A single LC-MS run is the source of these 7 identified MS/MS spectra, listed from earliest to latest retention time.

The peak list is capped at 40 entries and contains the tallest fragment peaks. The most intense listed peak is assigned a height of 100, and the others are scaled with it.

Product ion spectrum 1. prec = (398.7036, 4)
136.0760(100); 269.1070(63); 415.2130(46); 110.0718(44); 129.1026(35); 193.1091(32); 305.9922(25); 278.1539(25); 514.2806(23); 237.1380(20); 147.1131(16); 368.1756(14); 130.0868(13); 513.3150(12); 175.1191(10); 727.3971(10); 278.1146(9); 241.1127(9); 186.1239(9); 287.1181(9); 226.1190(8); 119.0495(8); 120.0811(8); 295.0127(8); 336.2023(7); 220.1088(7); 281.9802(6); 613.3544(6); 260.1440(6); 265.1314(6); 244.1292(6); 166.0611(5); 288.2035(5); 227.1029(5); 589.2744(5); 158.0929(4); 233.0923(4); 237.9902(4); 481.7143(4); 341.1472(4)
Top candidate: KDKDNTYNVVHMK (prob. 99%)
Calculated monoisotopic mass: 1590.7824 Da; Error: +1.8 ppm; Intensity explained: 70%; Bond coverage: 7 of 12; Source protein: Dual specificity tyrosine-phosphorylation-regulated kinase 4 (DYRK4, Q9NR20); Species: Homo sapiens; Measured neutral mass: 1590.785 Da
Annotation:
110.0718,H immonium
129.1026,y1-H2O
130.0868,y1-NH3
136.0760,Y immonium
147.1131,y1
226.1190,b2-H2O
227.1029,b2-NH3
241.1127,HM-CO internal
244.1292,b2
260.1440,y2-H2O
269.1070,HM internal
278.1146,YN internal
278.1539,y2
336.2023,VVH internal
368.1756,VHM internal
415.2130,y3
481.7143,b8-NH3 2+
514.2806,y4
613.3544,y5
727.3971,y6

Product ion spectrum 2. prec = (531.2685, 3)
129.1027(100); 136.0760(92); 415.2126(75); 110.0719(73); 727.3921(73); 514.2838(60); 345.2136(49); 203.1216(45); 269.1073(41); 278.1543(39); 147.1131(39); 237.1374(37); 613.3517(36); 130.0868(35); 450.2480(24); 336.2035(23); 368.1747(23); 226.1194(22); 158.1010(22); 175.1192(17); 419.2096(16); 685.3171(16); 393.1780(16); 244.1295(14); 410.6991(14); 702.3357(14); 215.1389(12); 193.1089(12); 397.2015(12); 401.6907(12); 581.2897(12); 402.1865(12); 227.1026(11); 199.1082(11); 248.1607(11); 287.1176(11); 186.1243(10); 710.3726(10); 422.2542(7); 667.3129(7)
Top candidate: KDKDNTYNVVHMK (prob. 99%)
Calculated monoisotopic mass: 1590.7824 Da; Error: +0.8 ppm; Intensity explained: 75%; Bond coverage: 8 of 12; Source protein: Dual specificity tyrosine-phosphorylation-regulated kinase 4 (DYRK4, Q9NR20); Species: Homo sapiens; Measured neutral mass: 1590.784 Da
Annotation:
110.0719,H immonium
129.1027,y1-H2O
130.0868,y1-NH3
136.0760,Y immonium
147.1131,y1
226.1194,b2-H2O
227.1026,b2-NH3
237.1374,VH internal
244.1295,b2
269.1073,HM internal
278.1543,y2
336.2035,VVH internal
368.1747,VHM internal
397.2015,y3-H2O
415.2126,y3
450.2480,NVVH internal
514.2838,y4
613.3517,y5
685.3171,b6-NH3
702.3357,b6
710.3726,y6-NH3
727.3921,y6

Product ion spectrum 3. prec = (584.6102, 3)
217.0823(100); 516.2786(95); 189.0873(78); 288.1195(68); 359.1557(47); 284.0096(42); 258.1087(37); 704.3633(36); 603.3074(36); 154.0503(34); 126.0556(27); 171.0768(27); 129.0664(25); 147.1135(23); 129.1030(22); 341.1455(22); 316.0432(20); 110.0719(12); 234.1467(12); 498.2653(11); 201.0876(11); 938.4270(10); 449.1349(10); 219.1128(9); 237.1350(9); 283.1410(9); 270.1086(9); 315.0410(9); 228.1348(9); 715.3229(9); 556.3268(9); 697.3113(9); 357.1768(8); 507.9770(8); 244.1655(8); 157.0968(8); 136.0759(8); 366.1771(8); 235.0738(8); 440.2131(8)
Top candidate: SEAAVGAEVSM(ox)TSPGQSK (prob. 99%)
Calculated monoisotopic mass: 1750.8043 Da; Error: +2.5 ppm; Intensity explained: 75%; Bond coverage: 10 of 17; Source protein: Dual specificity tyrosine-phosphorylation-regulated kinase 4 (DYRK4, Q9NR20); Species: Homo sapiens; Measured neutral mass: 1750.809 Da
Annotation:
129.0664,GA internal
129.1030,y1-H2O
147.1135,y1
157.0968,VG internal
189.0873,a2
201.0876,EA internal
217.0823,b2
228.1348,AVG internal
234.1467,y2
235.0738,SM(ox) internal
258.1087,GAE internal
270.1086,b3-H2O
283.1410,PGQ internal
288.1195,b3
341.1455,b4-H2O
357.1768,VGAE internal
359.1557,b4
440.2131,b5-H2O
498.2653,y5-H2O
516.2786,y5
603.3074,y6
697.3113,b8-H2O
704.3633,y7
715.3229,b8
938.4270,y9

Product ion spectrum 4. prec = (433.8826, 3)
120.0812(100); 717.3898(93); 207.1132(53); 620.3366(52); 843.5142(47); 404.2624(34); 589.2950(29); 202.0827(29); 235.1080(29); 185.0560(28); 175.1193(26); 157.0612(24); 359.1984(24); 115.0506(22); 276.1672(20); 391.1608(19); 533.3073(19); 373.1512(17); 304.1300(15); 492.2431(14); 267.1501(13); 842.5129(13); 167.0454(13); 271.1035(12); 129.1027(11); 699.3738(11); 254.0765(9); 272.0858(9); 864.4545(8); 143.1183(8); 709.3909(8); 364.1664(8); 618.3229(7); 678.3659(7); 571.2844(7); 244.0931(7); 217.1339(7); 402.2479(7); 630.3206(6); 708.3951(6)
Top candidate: SNSFFPSETRK (prob. 99%)
Calculated monoisotopic mass: 1298.6255 Da; Error: +0.4 ppm; Intensity explained: 59%; Bond coverage: 6 of 10; Source protein: Dual specificity tyrosine-phosphorylation-regulated kinase 4 (DYRK4, Q9NR20); Species: Homo sapiens; Measured neutral mass: 1298.626 Da
Annotation:
120.0812,F immonium
129.1027,y1-H2O
185.0560,b2-NH3
202.0827,b2
207.1132,SF-CO internal
235.1080,SF internal
271.1035,b3-H2O
272.0858,b3-NH3
359.1984,y6 2+
404.2624,y3
533.3073,y4
571.2844,PSETR internal
620.3366,y5
699.3738,y6-H2O
717.3898,y6
864.4545,y7

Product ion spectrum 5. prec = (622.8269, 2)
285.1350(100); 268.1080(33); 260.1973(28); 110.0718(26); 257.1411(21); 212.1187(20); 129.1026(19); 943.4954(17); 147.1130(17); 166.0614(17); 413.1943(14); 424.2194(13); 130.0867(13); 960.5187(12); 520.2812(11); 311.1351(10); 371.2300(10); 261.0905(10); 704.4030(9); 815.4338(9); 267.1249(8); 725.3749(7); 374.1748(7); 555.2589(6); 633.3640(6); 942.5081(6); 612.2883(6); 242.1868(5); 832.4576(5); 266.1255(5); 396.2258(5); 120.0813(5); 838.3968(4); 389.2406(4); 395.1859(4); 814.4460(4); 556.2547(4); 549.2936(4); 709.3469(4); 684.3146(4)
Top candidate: FHQQALMELK (prob. 99%)
Calculated monoisotopic mass: 1243.6383 Da; Error: +0.7 ppm; Intensity explained: 77%; Bond coverage: 9 of 9; Source protein: Dual specificity tyrosine-phosphorylation-regulated kinase 4 (DYRK4, Q9NR20); Species: Homo sapiens; Measured neutral mass: 1243.639 Da
Annotation:
110.0718,H immonium
120.0813,F immonium
129.1026,y1-H2O
130.0867,y1-NH3
147.1130,y1
242.1868,y2-H2O
257.1411,a2
260.1973,y2
261.0905,ME internal
266.1255,HQ internal
267.1249,b2-H2O
285.1350,b2
371.2300,y3-H2O
374.1748,LME internal
389.2406,y3
395.1859,b3-H2O
413.1943,b3
520.2812,y4
549.2936,y9 2+
612.2883,b5
633.3640,y5
704.4030,y6
725.3749,b6
814.4460,y7-H2O
815.4338,y7-NH3
832.4576,y7
838.3968,b7-H2O
942.5081,y8-H2O
943.4954,y8-NH3
960.5187,y8

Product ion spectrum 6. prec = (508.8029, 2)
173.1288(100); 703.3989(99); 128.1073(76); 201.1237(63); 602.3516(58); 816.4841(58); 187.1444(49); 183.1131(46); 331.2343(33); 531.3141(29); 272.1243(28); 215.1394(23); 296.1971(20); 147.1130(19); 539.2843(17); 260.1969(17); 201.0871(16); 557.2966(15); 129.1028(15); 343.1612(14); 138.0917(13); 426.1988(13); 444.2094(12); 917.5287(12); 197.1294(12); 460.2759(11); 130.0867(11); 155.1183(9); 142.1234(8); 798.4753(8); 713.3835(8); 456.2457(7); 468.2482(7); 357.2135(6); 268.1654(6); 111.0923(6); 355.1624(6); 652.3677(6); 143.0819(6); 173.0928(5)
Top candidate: VTLTAAEALK (prob. 99%)
Calculated monoisotopic mass: 1015.5914 Da; Error: -0.1 ppm; Intensity explained: 78%; Bond coverage: 9 of 9; Source protein: Dual specificity tyrosine-phosphorylation-regulated kinase 4 (DYRK4, Q9NR20); Species: Homo sapiens; Measured neutral mass: 1015.591 Da
Annotation:
129.1028,y1-H2O
130.0867,y1-NH3
143.0819,AA internal
147.1130,y1
173.0928,TA internal
173.1288,a2
183.1131,b2-H2O
187.1444,TL-CO internal
197.1294,TL-H2O internal
201.0871,AE internal
201.1237,b2
215.1394,TL internal
260.1969,y2
272.1243,AAE internal
296.1971,b3-H2O
331.2343,y3
343.1612,AAEA internal
357.2135,LTAA internal
460.2759,y4
531.3141,y5
602.3516,y6
703.3989,y7
798.4753,y8-H2O
816.4841,y8
917.5287,y9

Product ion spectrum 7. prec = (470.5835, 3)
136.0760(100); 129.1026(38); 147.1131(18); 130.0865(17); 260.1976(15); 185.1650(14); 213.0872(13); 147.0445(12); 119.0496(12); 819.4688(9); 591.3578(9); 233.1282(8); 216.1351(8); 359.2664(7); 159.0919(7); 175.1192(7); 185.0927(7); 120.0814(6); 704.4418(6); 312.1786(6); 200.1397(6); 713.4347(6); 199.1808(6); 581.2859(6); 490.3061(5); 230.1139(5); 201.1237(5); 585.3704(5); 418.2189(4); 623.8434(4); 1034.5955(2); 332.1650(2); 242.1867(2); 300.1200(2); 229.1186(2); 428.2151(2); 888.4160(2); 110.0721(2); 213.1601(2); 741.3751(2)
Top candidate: YPDSKDLTMVLK (prob. 99%)
Calculated monoisotopic mass: 1408.7272 Da; Error: +1.0 ppm; Intensity explained: 76%; Bond coverage: 9 of 11; Source protein: Dual specificity tyrosine-phosphorylation-regulated kinase 4 (DYRK4, Q9NR20); Species: Homo sapiens; Measured neutral mass: 1408.729 Da
Annotation:
129.1026,y1-H2O
130.0865,y1-NH3
136.0760,Y immonium
147.1131,y1
185.0927,PD-CO internal
185.1650,VL-CO internal
201.1237,DL-CO internal
213.0872,PD internal
213.1601,VL internal
216.1351,SK internal
229.1186,DL internal
233.1282,a2
242.1867,y2-H2O
260.1976,y2
300.1200,PDS internal
332.1650,TMV internal
359.2664,y3
428.2151,PDSK internal
490.3061,y4
591.3578,y5
623.8434,y11 2+
704.4418,y6
819.4688,y7
1034.5955,y9

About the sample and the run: The sample derives from Homo sapiens. Peptides were generated by digestion with trypsin. How were the ions fragmented? By HCD.